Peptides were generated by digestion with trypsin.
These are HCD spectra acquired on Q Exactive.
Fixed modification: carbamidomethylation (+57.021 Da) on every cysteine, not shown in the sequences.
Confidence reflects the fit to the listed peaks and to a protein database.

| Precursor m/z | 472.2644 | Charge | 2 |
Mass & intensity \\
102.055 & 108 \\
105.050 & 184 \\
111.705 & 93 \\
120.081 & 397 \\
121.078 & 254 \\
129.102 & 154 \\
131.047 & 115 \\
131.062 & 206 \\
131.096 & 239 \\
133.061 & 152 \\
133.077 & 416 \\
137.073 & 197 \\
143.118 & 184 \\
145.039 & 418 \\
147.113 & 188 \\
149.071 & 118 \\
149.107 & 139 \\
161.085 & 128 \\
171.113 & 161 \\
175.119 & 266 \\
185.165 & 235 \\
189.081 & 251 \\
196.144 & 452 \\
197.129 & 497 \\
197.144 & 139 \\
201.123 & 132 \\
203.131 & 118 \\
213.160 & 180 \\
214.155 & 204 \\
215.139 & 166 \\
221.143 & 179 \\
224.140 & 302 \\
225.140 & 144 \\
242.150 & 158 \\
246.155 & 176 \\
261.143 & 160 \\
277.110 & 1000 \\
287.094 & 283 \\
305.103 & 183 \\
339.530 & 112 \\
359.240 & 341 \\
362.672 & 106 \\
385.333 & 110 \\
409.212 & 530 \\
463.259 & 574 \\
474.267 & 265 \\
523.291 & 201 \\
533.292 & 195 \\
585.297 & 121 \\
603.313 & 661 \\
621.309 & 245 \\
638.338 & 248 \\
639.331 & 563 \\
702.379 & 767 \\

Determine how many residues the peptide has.
It has 8 residues.

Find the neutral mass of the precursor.
The m/z less the proton mass (1.00728), all multiplied by 2, is 942.514 Da.

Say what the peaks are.
175.119: y1 +R, 246.155: y2 +A, 359.240: y3 +L, 474.267: y4 +D, 603.313: y5 +E, 702.379: y6 +V, 242.150: b2 +QL, 224.140: b2-18, 214.155: a2, 463.259: parent-18^2, 102.055: E immonium

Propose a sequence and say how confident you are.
{"QLVEDLAR": 0.99}